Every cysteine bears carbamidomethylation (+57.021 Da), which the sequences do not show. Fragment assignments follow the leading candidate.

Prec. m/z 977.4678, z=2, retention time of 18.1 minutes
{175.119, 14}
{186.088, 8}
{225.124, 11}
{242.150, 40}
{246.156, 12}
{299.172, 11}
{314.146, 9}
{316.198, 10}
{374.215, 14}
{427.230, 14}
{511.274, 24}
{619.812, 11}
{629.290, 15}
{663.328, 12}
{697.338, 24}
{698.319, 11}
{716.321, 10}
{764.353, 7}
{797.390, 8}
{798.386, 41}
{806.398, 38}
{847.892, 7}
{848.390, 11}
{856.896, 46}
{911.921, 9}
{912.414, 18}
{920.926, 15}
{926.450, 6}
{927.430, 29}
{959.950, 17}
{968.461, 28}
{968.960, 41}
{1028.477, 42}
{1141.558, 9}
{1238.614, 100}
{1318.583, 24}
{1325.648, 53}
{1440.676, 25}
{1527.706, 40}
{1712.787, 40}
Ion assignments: y1+ 175.119 | QG internal 186.088 | b2-NH3+ 225.124 | b2+ 242.150 | y2+ 246.156 | b3+ 299.172 | QGQ internal 314.146 | y3+ 374.215 | b4+ 427.230 | y4+ 511.274 | y11++ 619.812 | b6+ 629.290 | y12++ 663.328 | y6+ 697.338 | b7+ 716.321 | y14++ 764.353 | y7+ 798.386 | y16-H2O++ 847.892 | y16-NH3++ 848.390 | y16++ 856.896 | y17-H2O++ 911.921 | y17-NH3++ 912.414 | y17++ 920.926 | y8+ 927.430 | p-H2O++ 968.461 | p-NH3++ 968.960 | y9+ 1028.477 | y10+ 1141.558 | y11+ 1238.614 | y12+ 1325.648 | y13+ 1440.676 | y14+ 1527.706 | y16+ 1712.787
Candidates: {"IQGQSDSPLTETGEHQAR": "99%"}
PTMs: none
Chemical formula: C79H128N26O32
Monoisotopic mass: 1952.9188 Da
Precursor mass error: +1.2 ppm
Backbone bonds with an ion: 16 of 17
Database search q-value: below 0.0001
Source protein: Probable phosphoglycerate mutase GpmB (gpmB, Q7N900)
Species: Photorhabdus laumondii

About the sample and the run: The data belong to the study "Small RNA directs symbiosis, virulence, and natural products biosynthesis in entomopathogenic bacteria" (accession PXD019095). Organism(s): Photorhabdus laumondii. The enzyme used for digestion was trypsin. The measurements were made on Q Exactive.